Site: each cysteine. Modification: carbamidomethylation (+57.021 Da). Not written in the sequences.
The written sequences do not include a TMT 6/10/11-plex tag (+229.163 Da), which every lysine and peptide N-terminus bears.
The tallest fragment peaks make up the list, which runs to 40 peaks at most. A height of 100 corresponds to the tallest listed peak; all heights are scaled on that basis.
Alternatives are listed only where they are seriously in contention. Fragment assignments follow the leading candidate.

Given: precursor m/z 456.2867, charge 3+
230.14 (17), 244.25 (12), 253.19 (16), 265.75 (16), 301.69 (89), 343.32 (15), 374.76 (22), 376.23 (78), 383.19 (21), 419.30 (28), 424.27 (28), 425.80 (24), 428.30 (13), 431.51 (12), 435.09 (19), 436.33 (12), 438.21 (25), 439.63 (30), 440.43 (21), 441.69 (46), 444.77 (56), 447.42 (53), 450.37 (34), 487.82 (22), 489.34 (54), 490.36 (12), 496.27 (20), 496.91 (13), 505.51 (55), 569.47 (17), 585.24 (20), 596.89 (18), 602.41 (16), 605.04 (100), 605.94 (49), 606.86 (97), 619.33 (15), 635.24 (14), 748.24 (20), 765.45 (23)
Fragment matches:
  376.23 y1 +K
  489.34 y2 +I
  244.25 b2^2+ +TR
  439.63 b5^2+ +DYL
  496.27 b6^2+ +I
  301.69 b3^2+ or y3^2+
  383.19 b4^2+ or y4^2+
  602.41 y3 or b3
  765.45 y4 or b4
  450.37 prec-18^3+
  490.36 y2 isotope
Best candidate: TRDYLIK
Reliability: highly likely
Modified residues: only the fixed ones
Calculated monoisotopic mass: 1365.8386 Da
Intensity explained: 31%
Backbone bonds with an ion: 3 of 6
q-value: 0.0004
Precursor neutral mass: 1365.838 Da
Residues the ladder does not order: T1-R2, D3-L5

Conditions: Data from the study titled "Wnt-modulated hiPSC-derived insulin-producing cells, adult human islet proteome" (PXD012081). The biological source of the sample is Homo sapiens. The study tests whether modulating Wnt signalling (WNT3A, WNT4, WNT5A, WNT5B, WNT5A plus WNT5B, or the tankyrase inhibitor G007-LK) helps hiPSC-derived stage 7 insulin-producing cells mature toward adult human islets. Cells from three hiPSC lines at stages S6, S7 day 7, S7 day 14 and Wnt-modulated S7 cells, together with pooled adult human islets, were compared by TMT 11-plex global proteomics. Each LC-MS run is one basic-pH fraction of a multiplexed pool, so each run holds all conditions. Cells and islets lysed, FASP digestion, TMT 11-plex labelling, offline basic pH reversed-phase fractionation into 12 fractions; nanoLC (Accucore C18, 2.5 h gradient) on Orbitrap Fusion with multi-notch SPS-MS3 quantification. Sample conditions: run type: fraction series; material: hiPSC-derived pancreatic endocrine cells and adult pancreatic islets (mixed in TMT pool); extract: basic pH reversed-phase peptide fraction. Enzyme used for proteolysis: trypsin. The instrument was Orbitrap Fusion, and the fragmentation method was CID. The fragment scans are low resolution (about ±0.5 m/z).